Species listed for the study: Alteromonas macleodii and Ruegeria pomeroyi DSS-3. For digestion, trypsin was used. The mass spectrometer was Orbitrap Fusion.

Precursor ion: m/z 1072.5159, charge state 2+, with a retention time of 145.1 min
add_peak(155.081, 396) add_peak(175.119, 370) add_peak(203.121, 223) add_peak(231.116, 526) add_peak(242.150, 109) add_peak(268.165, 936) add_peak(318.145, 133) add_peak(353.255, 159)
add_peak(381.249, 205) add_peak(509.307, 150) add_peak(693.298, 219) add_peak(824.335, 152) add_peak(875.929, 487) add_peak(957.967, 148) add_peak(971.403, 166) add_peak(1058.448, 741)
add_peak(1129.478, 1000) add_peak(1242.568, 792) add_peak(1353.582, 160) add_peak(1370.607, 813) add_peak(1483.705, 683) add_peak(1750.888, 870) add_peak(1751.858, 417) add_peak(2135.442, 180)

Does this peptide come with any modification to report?
No, none to report.

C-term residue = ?
R, that is, arginine.

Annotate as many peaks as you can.
155.081 (int PG); 175.119 (y1); 203.121 (a2); 231.116 (b2); 242.150 (int LQ); 268.165 (int PGL); 318.145 (int YPG); 381.249 (int PGLL); 509.307 (int PGLLQ); 693.298 (y6); 824.335 (y7); 875.929 (y16++); 971.403 (y8); 1058.448 (y9); 1129.478 (y10); 1242.568 (y11); 1353.582 (y12-NH3); 1370.607 (y12); 1483.705 (y13); 1750.888 (y16)

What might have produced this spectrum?
MVYPGLLQLASFMSMNADR [99%]

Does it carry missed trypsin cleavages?
Zero.

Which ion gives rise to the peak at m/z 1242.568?
The peak at m/z 1242.568 is assigned to y11, which represents the last 11 residues (LASFMSMNADR), charge 1+.